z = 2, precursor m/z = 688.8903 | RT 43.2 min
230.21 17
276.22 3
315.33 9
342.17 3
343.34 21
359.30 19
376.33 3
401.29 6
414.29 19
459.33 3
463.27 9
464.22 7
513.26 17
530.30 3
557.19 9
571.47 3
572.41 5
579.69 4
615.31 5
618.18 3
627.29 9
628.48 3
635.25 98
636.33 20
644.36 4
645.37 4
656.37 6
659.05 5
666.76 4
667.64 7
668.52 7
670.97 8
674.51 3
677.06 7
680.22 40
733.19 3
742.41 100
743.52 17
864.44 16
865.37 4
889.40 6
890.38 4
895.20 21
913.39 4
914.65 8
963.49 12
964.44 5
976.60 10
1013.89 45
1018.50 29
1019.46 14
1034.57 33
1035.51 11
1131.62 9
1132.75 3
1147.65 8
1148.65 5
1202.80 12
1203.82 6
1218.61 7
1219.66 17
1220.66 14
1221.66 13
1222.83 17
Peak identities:
ion	m/z
y3 +LAR	359.30
y5 +FE	635.25
y7 +ND	864.44
y8 +V	963.49
y9 +A	1034.57
b1 +[TMT6plex]-L	343.34
b2 +A	414.29
b3 +V	513.26
b4 +N	627.29
b5 +D	742.41
b6 +F	889.40
b7 +E	1018.50
b8 +L	1131.62
b9 +A	1202.80
y3-NH3	342.17
a1	315.33
precursor-H2O(2+)	680.22
b4 13C	628.48
y5 13C	636.33
b5 13C	743.52
y7 13C	865.37
b6 13C	890.38
y8 13C	964.44
b7 13C	1019.46
y9 13C	1035.51
b8 13C	1132.75
b9 13C	1203.82
First choice: [TMT6plex]-LAVNDFELAR (secure)
Modifications: a TMT 6/10/11-plex tag on the N-terminus
Formula: C59[13C]4H102N15[15N]O18
Theoretical neutral mass: 1375.7663 Da
Explained intensity: 64%
Bond coverage: 9 of 9
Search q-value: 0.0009
Source protein: Peptidyl-prolyl cis-trans isomerase FKBP4 (FKBP4, Q02790)
Position in protein: 364-373
Measured neutral mass: 1375.766 Da
Order taken from the database: none

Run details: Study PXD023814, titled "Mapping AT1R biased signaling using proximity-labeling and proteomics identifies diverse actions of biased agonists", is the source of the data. Source organism: Homo sapiens. Experimental condition: material: cells (streptavidin-enriched proximity-labeled proteins); genotype: doxycycline-inducible AT1R-APEX overexpression; extract: biotin-streptavidin enrichment; method: TMT multiplexed labeling, Orbitrap. Peptides were generated by digestion with trypsin. Note that fragmentation was by CID. Fragments were measured at unit resolution, so match them within 0.5 m/z.